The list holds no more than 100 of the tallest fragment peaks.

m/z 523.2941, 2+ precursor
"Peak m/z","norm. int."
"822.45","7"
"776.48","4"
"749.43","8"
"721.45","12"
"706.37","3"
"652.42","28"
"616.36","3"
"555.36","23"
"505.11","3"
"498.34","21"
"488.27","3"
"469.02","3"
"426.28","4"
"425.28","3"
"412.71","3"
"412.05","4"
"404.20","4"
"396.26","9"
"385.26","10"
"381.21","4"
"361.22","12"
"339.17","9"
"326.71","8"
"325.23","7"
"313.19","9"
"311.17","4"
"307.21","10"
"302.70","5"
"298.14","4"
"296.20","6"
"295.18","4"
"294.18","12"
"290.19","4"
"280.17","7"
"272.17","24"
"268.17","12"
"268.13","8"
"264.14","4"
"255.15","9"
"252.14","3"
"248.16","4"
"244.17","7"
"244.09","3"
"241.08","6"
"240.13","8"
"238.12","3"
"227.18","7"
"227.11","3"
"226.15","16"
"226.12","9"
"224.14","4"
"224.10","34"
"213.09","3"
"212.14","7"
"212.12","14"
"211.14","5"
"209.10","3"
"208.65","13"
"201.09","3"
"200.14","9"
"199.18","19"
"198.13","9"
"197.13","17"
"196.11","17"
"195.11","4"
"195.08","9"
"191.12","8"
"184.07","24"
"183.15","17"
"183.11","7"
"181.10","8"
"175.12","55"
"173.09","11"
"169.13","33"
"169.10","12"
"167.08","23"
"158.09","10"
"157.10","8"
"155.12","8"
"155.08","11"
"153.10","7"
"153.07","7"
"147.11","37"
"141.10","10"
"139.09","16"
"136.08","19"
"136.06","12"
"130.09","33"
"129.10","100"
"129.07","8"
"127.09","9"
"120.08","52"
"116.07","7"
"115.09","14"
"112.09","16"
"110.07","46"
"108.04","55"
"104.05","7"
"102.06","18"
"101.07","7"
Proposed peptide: LLS[+79.9663]PGLIPR
Confidence: 99%
Precursor error: +0.3 ppm
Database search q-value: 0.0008
Protein: TMEM1 family protein (NCU02225, Q7S4G8)
Order taken from the database: none
What each peak is:
112.09: imm. R-NH3
158.09: y(1)-NH3
175.12: y(1)
199.18: a(2)
227.18: b(2)
255.15: y(2)-NH3
272.17: y(2)
296.20: b(3)-H3PO4
326.71: y(6)++
361.22: y(7)-H3PO4++
385.26: y(3)
498.34: y(4)
555.36: y(5)
652.42: y(6)

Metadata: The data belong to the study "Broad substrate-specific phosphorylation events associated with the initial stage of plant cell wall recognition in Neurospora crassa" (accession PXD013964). Sample source (organism): Neurospora crassa. The sample: strain: FGSC 2489; genotype: wild type; medium: Vogel's salts, pre-grown on 2% sucrose; treatment: cellobiose; dose: 0.5%; time: 2 minute; extract: IMAC phosphopeptide enrichment. The digest was prepared with trypsin. For these measurements the instrument was Q Exactive.